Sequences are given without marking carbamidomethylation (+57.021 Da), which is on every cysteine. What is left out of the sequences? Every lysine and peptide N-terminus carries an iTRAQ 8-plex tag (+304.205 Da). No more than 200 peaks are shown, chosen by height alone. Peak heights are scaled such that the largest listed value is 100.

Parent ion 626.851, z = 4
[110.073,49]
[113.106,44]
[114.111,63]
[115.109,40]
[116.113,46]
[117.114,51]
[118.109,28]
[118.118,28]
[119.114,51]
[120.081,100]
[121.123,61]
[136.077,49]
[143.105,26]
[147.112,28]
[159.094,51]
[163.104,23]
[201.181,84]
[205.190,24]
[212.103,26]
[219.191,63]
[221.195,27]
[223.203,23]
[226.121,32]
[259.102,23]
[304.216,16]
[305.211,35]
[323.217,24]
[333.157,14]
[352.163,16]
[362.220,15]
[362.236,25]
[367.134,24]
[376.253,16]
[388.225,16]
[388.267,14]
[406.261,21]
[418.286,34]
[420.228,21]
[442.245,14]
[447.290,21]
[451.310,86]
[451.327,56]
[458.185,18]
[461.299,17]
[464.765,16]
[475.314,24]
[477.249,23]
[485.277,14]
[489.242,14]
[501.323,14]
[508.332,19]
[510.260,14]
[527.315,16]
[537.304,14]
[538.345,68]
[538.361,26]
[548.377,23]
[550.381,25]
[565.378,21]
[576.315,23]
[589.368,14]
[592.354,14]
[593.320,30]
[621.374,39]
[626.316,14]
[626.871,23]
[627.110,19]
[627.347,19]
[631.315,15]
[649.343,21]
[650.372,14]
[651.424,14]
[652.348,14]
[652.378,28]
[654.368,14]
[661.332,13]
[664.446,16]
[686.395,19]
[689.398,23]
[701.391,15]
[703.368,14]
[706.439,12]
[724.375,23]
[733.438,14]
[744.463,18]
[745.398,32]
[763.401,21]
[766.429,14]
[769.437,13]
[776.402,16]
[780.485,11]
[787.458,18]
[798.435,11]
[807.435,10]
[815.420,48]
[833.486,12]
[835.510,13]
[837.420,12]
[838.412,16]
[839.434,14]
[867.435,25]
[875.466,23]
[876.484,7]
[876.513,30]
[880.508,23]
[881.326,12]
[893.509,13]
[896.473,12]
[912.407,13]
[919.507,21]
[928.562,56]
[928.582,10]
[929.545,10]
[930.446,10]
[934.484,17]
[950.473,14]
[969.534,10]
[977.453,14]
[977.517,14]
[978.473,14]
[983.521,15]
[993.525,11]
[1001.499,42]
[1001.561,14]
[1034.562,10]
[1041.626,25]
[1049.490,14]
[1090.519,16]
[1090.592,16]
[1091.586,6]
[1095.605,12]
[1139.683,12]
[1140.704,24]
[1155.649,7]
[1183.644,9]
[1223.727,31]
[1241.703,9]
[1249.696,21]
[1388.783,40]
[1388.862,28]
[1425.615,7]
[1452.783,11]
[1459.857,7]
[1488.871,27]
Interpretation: AAIRPDIVTFVHDNISK (99%)
Molecular formula: C99[13C]14H186N30[15N]2O31
Calculated monoisotopic mass: 2503.4372 Da
Share of listed intensity explained: 30%
Backbone bonds with an ion: 12 of 16
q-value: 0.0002
Measured neutral mass: 2503.375 Da
Order not fixed by the main ion series: I3-D6, D13-N14
Matched peaks:
- imm(H), 110.073
- reporter, 113.106
- reporter, 114.111
- reporter, 115.109
- reporter, 116.113
- reporter, 117.114
- reporter, 118.109
- reporter, 118.118
- reporter, 119.114
- reporter, 121.123
- cleaved tag, 305.211
- internal-VHD, 352.163
- internal-HDN, 367.134
- b1+, 376.253
- b2+, 447.290
- y1+, 451.327
- b6++, 464.765
- y2+, 538.345
- b9++, 621.374
- precursor++++, 626.871
- y3+, 651.424
- b10-NH3++, 686.395
- b11++, 744.463
- y5+, 880.508
- b6+, 928.562
- b7+, 1041.626
- b8+, 1140.704
- b9-H2O+, 1223.727
- b10+, 1388.783

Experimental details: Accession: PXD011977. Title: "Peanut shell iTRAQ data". organism=Arachis hypogaea. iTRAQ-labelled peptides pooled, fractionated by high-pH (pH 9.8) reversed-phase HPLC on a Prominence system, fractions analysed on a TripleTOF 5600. Digestion enzyme: trypsin. MS instrument: TripleTOF 5600.